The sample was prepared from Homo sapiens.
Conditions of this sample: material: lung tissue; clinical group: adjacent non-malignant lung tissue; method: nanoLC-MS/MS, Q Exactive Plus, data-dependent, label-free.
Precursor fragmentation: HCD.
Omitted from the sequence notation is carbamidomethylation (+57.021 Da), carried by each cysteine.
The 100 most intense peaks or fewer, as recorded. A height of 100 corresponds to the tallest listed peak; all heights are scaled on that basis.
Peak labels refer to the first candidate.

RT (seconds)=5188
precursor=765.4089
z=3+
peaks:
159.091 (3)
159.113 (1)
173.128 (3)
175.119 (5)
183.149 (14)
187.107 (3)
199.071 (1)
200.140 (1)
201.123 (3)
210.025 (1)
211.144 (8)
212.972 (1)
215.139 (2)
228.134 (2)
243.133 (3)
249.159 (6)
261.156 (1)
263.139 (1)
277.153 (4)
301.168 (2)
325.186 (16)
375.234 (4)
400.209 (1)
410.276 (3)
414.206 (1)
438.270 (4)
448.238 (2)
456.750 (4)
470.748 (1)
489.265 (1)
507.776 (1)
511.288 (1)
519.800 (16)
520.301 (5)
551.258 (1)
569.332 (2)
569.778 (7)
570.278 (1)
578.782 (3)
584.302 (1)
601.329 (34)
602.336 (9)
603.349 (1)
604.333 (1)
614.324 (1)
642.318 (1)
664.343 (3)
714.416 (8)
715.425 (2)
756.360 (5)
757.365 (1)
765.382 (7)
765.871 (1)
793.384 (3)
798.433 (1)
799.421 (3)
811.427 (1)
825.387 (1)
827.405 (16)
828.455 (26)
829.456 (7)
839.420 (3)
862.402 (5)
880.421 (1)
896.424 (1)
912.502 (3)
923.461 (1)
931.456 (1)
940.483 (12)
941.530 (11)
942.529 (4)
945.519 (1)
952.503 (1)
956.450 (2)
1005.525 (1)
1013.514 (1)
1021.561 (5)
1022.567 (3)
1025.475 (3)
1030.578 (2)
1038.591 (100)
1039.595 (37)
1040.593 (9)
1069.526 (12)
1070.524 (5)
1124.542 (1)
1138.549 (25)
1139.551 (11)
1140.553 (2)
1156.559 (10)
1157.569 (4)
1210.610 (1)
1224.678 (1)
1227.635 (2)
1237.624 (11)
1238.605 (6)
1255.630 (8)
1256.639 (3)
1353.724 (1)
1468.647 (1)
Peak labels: SV-CO internal = 159.11, SL-CO internal = 173.13, y1 = 175.12, PL-CO internal = 183.15, SV internal = 187.11, LN-CO internal = 200.14, SL internal = 201.12, PL internal = 211.14, LE-CO internal = 215.14, LN internal = 228.13, LE internal = 243.13, a2 = 249.16, b2 = 277.15, y5++ = 301.17, PLN internal = 325.19, y3 = 375.23, b7++ = 414.21, PLNL internal = 438.27, b8++ = 470.75, y9-NH3++ = 511.29, y9++ = 519.80, y9++ isotope = 520.30, y10++ = 569.33, b10-H2O++ = 569.78, b10-H2O++ isotope = 570.28, b10++ = 578.78, y5-NH3 = 584.30, y5 = 601.33, y5 isotope = 602.34, y11-NH3++ = 604.33, a5 = 614.32, b5 = 642.32, y6 = 714.42, y6 isotope = 715.43, b6 = 756.36, b6 isotope = 757.37, y7-NH3 = 811.43, b7 = 827.41, y7 = 828.46, y7 isotope = 829.46, b8-NH3 = 923.46, b8 = 940.48, y8 = 941.53, y8 isotope = 942.53, y17++ = 952.50, y9-NH3 = 1021.56, y9-NH3 isotope = 1022.57, y9 = 1038.59, y9 isotope = 1039.60, y9 2nd isotope = 1040.59, b9 = 1069.53, b9 isotope = 1070.52, b10-H2O = 1138.55, b10-H2O isotope = 1139.55, b10-H2O 2nd isotope = 1140.55, b10 = 1156.56, b10 isotope = 1157.57, y11 = 1224.68, a11 = 1227.64, b11-H2O = 1237.62, b11-NH3 = 1238.61, b11 = 1255.63, b11 isotope = 1256.64, y12 = 1353.72
Call: LYLDHNALESVPLNLPESLR with an M+1 precursor
Conf.: probable, 90%
PTMs: none
Chemical formula: C103H165N27O32
Explained intensity: 88%
Backbone bonds with an ion: 15 of 19
Species: Homo sapiens
Precursor neutral mass: 2293.205 Da (M+1 peak)